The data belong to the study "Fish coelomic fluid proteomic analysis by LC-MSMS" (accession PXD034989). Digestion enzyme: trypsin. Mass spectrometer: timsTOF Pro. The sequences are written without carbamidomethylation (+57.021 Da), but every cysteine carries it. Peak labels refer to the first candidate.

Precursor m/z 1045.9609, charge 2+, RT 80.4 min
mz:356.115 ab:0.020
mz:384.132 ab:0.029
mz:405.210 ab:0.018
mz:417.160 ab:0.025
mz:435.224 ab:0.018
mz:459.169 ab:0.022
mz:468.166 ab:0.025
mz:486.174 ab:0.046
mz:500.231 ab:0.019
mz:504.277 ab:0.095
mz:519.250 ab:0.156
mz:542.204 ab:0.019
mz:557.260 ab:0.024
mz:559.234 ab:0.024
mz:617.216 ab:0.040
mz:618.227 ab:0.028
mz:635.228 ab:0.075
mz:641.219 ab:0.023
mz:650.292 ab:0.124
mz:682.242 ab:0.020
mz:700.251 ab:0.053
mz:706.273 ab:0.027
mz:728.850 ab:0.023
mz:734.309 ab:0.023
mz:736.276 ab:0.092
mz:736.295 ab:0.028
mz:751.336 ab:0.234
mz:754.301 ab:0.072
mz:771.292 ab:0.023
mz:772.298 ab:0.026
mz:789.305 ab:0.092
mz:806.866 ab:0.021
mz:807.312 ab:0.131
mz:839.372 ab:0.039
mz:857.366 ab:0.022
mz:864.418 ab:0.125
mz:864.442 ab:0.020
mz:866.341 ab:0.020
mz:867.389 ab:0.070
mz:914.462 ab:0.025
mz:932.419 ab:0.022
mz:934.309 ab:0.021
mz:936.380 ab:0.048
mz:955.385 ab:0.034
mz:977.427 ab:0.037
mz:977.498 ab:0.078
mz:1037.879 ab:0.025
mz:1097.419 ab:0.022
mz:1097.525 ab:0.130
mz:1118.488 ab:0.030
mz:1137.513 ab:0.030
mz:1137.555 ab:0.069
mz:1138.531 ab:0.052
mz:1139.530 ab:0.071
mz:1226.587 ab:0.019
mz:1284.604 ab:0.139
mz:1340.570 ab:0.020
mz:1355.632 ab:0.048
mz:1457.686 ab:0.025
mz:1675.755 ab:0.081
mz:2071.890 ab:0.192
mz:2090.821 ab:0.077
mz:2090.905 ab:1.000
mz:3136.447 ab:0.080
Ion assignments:
m/z 519.250: y4
m/z 650.292: y5
m/z 751.336: y6
m/z 864.418: y7
m/z 977.498: y8
m/z 1137.513: y9
m/z 1284.604: y10
m/z 1355.632: y11
m/z 728.850: y12²⁺
m/z 417.160: b4
m/z 635.228: b6
m/z 736.276: b7
m/z 807.312: b8
m/z 1340.570: b12
m/z 734.309: y6-NH3
m/z 486.174: b5-H2O
m/z 617.216: b6-H2O
m/z 789.305: b8-H2O
m/z 936.380: b9-H2O
m/z 2090.905: prec
Proposed peptides:
- ETDASMTAFCLITMQESR | firm
Calculated mass: 2089.9119 Da; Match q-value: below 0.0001; Measured neutral mass: 2089.907 Da
Probable co-eluting peptide: DSQM(ox)YLIQPDAFYPPYK [z=2] - y4 504.277, b5 641.219, b6 754.301, b7 867.389, y9 1097.525